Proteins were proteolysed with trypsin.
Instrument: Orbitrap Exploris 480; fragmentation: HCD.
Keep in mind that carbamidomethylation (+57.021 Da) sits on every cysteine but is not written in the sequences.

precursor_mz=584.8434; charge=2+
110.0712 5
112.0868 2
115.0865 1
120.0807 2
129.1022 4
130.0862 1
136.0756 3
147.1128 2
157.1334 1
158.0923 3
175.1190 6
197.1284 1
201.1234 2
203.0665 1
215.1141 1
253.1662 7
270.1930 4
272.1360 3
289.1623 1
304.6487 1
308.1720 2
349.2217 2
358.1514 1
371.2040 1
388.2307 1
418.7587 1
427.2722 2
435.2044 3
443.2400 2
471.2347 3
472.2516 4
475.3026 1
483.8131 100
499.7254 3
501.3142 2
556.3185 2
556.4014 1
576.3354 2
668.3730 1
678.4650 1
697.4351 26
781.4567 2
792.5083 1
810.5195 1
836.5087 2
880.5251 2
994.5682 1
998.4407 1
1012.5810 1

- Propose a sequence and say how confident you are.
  {"SDIRPVIVGGR": "secure"}

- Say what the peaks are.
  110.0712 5 unassigned
112.0868 2 immonium R-NH3
115.0865 1 unassigned
120.0807 2 unassigned
129.1022 4 unassigned
130.0862 1 unassigned
136.0756 3 unassigned
147.1128 2 unassigned
157.1334 1 unassigned
158.0923 3 y1-NH3
175.1190 6 y1
197.1284 1 int. PV
201.1234 2 unassigned
203.0665 1 b2
215.1141 1 y2-NH3
253.1662 7 unassigned
270.1930 4 int. IR
272.1360 3 y3-NH3
289.1623 1 y3
304.6487 1 unassigned
308.1720 2 unassigned
349.2217 2 y7^2
358.1514 1 unassigned
371.2040 1 y4-NH3
388.2307 1 y4
418.7587 1 y8-NH3^2
427.2722 2 y8^2
435.2044 3 unassigned
443.2400 2 unassigned
471.2347 3 unassigned
472.2516 4 b4
475.3026 1 y9-NH3^2
483.8131 100 y9^2
499.7254 3 unassigned
501.3142 2 y5
556.3185 2 unassigned
556.4014 1 unassigned
576.3354 2 precursor-NH3^2
668.3730 1 b6
678.4650 1 unassigned
697.4351 26 y7
781.4567 2 b7
792.5083 1 unassigned
810.5195 1 unassigned
836.5087 2 y8-NH3
880.5251 2 b8
994.5682 1 b10
998.4407 1 unassigned
1012.5810 1 unassigned